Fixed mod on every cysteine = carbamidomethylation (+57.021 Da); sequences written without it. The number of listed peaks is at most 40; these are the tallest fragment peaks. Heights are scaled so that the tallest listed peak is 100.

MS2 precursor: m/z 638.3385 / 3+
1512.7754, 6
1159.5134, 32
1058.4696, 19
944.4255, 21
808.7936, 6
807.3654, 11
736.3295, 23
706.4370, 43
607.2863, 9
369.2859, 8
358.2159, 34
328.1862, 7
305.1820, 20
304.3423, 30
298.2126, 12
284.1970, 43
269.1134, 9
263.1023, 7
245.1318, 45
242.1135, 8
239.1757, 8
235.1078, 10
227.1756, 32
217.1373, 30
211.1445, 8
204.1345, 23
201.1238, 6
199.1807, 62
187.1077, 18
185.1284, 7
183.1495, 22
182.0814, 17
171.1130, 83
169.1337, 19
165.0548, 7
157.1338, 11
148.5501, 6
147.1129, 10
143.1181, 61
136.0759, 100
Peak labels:
* 147.1129 = y1 +K
* 204.1345 = y2 +G
* 305.1820 = y3 +T
* 607.2863 = y6 +MGN
* 736.3295 = y7 +E
* 807.3654 = y8 +A
* 944.4255 = y9 +H
* 1058.4696 = y10 +N
* 1159.5134 = y11 +T
* 171.1130 = b2 +VA
* 284.1970 = b3 +I
* 187.1077 = y2-NH3
* 143.1181 = a2
* 298.2126 = internal AIL
* 358.2159 = internal ILM
Plausible peptides:
- VAILMLLTNHAEMGNTGK, 99%
Molecular formula: C82H141N23O25S2; Backbone bonds with an ion: 11 of 17; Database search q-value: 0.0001; Order not shown by the fragments: V1-A2, L4-L7, M13-N15

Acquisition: The digest was prepared with trypsin. Instrument = Q Exactive.